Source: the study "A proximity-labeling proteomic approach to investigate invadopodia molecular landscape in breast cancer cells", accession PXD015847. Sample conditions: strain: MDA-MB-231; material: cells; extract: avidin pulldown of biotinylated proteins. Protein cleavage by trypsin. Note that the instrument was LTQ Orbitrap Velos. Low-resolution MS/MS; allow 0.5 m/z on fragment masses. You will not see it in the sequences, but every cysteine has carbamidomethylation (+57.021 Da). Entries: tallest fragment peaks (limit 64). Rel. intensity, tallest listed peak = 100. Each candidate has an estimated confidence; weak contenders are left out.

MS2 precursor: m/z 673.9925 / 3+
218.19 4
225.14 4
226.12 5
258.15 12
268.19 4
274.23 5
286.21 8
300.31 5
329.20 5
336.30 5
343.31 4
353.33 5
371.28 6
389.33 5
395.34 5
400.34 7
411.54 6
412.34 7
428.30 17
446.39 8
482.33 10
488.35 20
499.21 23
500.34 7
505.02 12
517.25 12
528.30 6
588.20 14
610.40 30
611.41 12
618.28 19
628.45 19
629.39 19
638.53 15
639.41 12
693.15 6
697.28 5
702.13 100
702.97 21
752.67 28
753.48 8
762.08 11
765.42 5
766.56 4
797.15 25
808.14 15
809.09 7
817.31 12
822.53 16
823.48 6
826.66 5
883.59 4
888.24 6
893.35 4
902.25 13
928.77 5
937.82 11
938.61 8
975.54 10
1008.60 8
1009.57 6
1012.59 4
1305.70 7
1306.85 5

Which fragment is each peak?
218.19 y2, 428.30 y4, 765.42 y7, 822.53 y8, 1008.60 y10, 505.02 y10++, 1305.70 y13, 702.13 y14++, 817.31 y16++, 517.25 b5, 618.28 b6, 1012.59 b10, 797.15 b16++, 902.25 b18++, 482.33 y5-NH3, 610.40 y6-H2O, 808.14 y16-H2O++, 499.21 b5-H2O or y5, 628.45 y6 or b13++, 752.67 y15++ or b15-H2O++, 611.41 y6-H2O M+1, 823.48 y8 M+1, 1009.57 y10 M+1, 1306.85 y13 M+1

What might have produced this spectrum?
SGDKETPPAEGEGHEAPIAK
Est. probability: 99%

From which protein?
SH3 and PX domain-containing protein 2A (SH3PXD2A, Q5TCZ1), residues 356 to 375.

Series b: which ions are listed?
b5, b6, b10, b16 and b18.

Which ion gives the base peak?
At m/z 702.13: y14++, corresponding to the last 14 residues (PPAEGEGHEAPIAK), charge 2+.

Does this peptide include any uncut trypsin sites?
n = 1; after K4.